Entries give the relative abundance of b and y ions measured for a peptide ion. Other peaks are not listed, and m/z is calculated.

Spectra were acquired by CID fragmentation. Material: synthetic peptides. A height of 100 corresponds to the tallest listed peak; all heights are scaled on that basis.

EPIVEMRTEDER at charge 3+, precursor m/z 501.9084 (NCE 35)
175.119 1 y1
210.098 1 y3++
227.103 1 b2
304.162 5 y2
325.143 1 y5++
340.187 1 b3
403.194 18 y6++
419.188 11 y3
428.223 1 b7++
439.255 1 b4
468.714 54 y7++
478.747 1 b8++
533.235 100 y8++
543.268 1 b9++
548.231 1 y4
568.298 1 b5
582.769 38 y9++
600.782 4 b10++
639.311 9 y10++
649.279 4 y5
805.380 1 y6
855.439 1 b7

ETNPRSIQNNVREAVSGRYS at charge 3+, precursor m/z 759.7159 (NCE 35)
213.111 1 y3++
231.098 1 b2
269.113 8 y2
285.138 2 y5++
343.167 1 b6++
345.140 3 b3
370.190 2 y7++
425.214 5 y3
442.193 3 b4
482.236 13 y4
562.296 16 y10++
569.268 32 y5
598.294 19 b5
619.318 12 y11++
627.315 29 b11++
668.336 35 y6
676.339 29 y12++
685.326 24 b6
705.366 55 b12++
739.373 100 y7
740.369 66 y13++
769.887 9 b13++
796.911 37 y14++
798.410 11 b7
805.406 15 b14++
840.427 97 y15++
854.940 44 b15++
868.416 46 y8
898.456 20 b16++
918.477 17 y16++
926.469 37 b8
926.967 37 b17++
1024.517 4 y9
1040.512 12 b9
1074.549 2 y19++
1123.585 1 y10
1154.555 11 b10
1237.628 1 y11
1253.623 3 b11
1351.671 1 y12
1409.724 1 b12
1592.814 1 y14

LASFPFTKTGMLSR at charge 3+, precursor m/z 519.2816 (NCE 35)
175.119 1 y1
185.128 9 b2
188.121 1 y3++
253.641 1 y4++
262.151 2 y2
272.160 2 b3
282.152 1 y5++
332.676 1 y6++
375.235 4 y3
396.723 1 y7++
419.229 3 b4
447.247 1 y8++
497.274 2 b9++
506.276 3 y4
525.785 1 b10++
563.297 4 y5
569.308 35 y10++
591.305 1 b11++
642.842 7 y11++
647.847 3 b12++
663.350 1 b6
664.345 2 y6
686.358 100 y12++
691.363 1 b13++
721.877 11 y13++
764.398 1 b7
792.440 1 y7
892.493 1 b8
893.487 1 y8
993.540 1 b9
1050.562 1 b10
1137.609 1 y10
1181.602 1 b11

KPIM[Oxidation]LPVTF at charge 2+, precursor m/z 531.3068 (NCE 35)
166.086 22 y1
226.155 2 b2
267.134 61 y2
339.239 3 b3
348.709 1 b6++
366.202 1 y3
398.243 1 b7++
448.767 49 b8++
463.255 28 y4
486.274 7 b4
576.339 7 y5
599.359 29 b5
696.411 2 b6
723.375 3 y6
795.480 100 b7
836.459 3 y7
896.527 76 b8
933.511 1 y8

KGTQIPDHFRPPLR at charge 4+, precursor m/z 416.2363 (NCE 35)
144.089 1 b3++
175.119 3 y1
186.124 1 b2
193.132 1 y3++
208.119 1 b4++
213.475 2 y5+++
241.658 2 y4++
262.498 1 y6+++
264.661 1 b5++
287.171 5 b3
288.203 1 y2
293.156 1 b8+++
308.184 27 y7+++
313.187 1 b6++
319.708 1 y5++
342.179 1 b9+++
346.526 1 y8+++
378.877 58 y9+++
385.256 1 y3
393.243 10 y6++
394.212 4 b10+++
415.230 1 b4
416.572 1 y10+++
426.563 1 b11+++
439.230 1 b8++
459.258 3 y11+++
461.772 17 y7++
482.309 4 y4
492.941 6 y12+++
496.609 1 b13+++
519.286 9 y8++
528.314 6 b5
567.812 100 y9++
590.815 1 b10++
624.354 12 y10++
625.367 3 b6
638.410 1 y5
639.341 1 b11++
688.383 6 y11++
738.907 1 y12++
740.394 3 b7
744.410 1 b13++
767.418 1 y13++
785.478 1 y6
877.453 1 b8
922.537 1 y7

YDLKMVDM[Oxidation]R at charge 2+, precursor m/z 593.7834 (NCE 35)
175.119 1 y1
268.628 1 y4++
279.098 4 b2
322.154 82 y2
326.162 1 b5++
334.149 2 y5++
392.182 4 b3
398.196 5 y6++
433.210 1 b7++
437.181 7 y3
454.738 64 y7++
506.728 1 b8++
512.252 6 y8++
520.277 5 b4
536.250 14 y4
651.317 7 b5
667.290 34 y5
750.385 5 b6
795.385 8 y6
865.412 100 b7
908.469 3 y7
1012.448 1 b8
1023.496 1 y8

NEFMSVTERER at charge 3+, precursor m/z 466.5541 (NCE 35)
175.119 5 y1
230.635 1 y3++
244.093 15 b2
295.156 1 y4++
304.162 2 y2
345.680 3 y5++
391.161 11 b3
395.214 4 y6++
438.730 18 y7++
460.263 31 y3
504.251 27 y8++
522.202 1 b4
547.750 1 b9++
577.785 100 y9++
589.305 2 y4
609.234 2 b5
612.272 1 b10++
642.306 5 y10++
690.353 4 y5
708.302 1 b6
789.421 1 y6
809.350 1 b7

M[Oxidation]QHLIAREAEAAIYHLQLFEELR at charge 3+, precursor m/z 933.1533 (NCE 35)
263.626 1 b4++
276.101 2 b2
288.203 23 y2
320.168 1 b5++
355.686 2 b6++
413.160 4 b3
417.246 14 y3
498.258 6 b8++
524.295 1 y8++
526.244 5 b4
533.777 7 b9++
546.288 13 y4
592.825 45 y9++
598.298 31 b10++
633.817 90 b11++
639.328 7 b5
669.335 87 b12++
674.356 40 y10++
693.357 59 y5
710.365 6 b6
725.877 89 b13++
730.898 12 y11++
801.936 16 y13++
806.441 52 y6
807.409 75 b14++
866.457 8 y14++
866.466 8 b7
875.938 100 b15++
901.975 77 y15++
932.480 1 b16++
966.497 5 y16++
995.509 6 b8
1044.547 4 y17++
1047.583 98 y8
1053.052 17 b18++
1066.546 5 b9
1136.608 8 y19++
1184.642 73 y9
1191.107 31 b20++
1193.150 5 y20++
1195.589 15 b10
1266.626 5 b11
1312.171 9 b22++
1325.709 2 y22++
1337.663 16 b12
1347.706 82 y10
1450.747 29 b13
1460.790 13 y11
1531.827 8 y12
1602.864 4 y13
1613.810 24 b14
1731.906 1 y14
1750.869 1 b15
1931.986 1 y16

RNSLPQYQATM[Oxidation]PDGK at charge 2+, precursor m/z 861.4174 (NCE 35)
271.151 1 b2
319.161 4 y3
358.183 10 b3
368.171 1 y7++
416.214 58 y4
430.225 1 b7++
432.200 1 y8++
471.267 54 b4
494.254 2 b8++
513.732 2 y9++
563.249 12 y5
568.320 2 b5
577.761 1 y10++
580.296 1 b10++
626.287 1 y11++
653.814 4 b11++
664.297 10 y6
696.379 21 b6
702.340 1 b12++
726.345 1 y13++
735.334 18 y7
759.854 6 b13++
783.367 3 y14++
788.365 6 b14++
863.393 1 y8
987.501 40 b8
1026.456 9 y9
1058.538 26 b9
1154.515 1 y10
1159.585 29 b10
1251.567 45 y11
1306.621 100 b11
1364.651 2 y12
1403.674 1 b12
1451.683 3 y13
1518.701 38 b13
1565.726 2 y14
1575.722 2 b14